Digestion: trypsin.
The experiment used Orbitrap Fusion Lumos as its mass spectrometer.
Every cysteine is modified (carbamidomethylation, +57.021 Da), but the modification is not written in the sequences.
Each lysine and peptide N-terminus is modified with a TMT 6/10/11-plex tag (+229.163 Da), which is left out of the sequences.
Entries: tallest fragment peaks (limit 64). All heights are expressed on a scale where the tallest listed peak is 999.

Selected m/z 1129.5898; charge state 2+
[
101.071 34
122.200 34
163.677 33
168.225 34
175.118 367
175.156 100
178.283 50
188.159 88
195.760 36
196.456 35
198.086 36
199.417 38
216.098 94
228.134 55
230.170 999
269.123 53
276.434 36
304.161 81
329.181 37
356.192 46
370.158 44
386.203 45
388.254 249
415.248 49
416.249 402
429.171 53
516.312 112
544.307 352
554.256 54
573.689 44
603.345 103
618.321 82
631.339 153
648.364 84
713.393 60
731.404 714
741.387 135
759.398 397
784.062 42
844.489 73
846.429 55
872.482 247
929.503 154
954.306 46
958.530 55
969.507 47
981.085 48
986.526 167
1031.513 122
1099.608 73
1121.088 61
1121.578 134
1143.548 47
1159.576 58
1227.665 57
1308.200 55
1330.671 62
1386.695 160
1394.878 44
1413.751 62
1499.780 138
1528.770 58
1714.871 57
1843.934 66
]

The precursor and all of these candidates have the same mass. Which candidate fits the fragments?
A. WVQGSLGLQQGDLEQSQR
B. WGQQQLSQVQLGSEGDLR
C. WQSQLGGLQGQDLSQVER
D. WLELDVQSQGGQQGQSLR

WQSQLGGLQGQDLSQVER, option C. The counts of b and y ions that match are 2 for A, 3 for B, 19 for C and 2 for D.

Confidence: 99%
Peaks accounted for: 175.12 (y1) | 304.16 (y2) | 618.32 (y5) | 731.40 (y6) | 846.43 (y7) | 1031.51 (y9) | 1159.58 (y10) | 1386.70 (y13) | 1499.78 (y14) | 1714.87 (y16) | 416.25 (b1) | 544.31 (b2) | 631.34 (b3) | 759.40 (b4) | 872.48 (b5) | 929.50 (b6) | 986.53 (b7) | 1099.61 (b8) | 1227.67 (b9) | 386.20 (y3-NH3) | 713.39 (y6-H2O) | 741.39 (b4-H2O) | 388.25 (a1) | 516.31 (a2) | 603.35 (a3) | 844.49 (a5) | 958.53 (a7) | 198.09 (int QS-H2O) | 216.10 (int QS) | 228.13 (int QV) | 329.18 (int SQL) | 356.19 (int QLGG) | 429.17 (int QGQD) | 101.07 (immonium Q) | 230.17 (tag ion)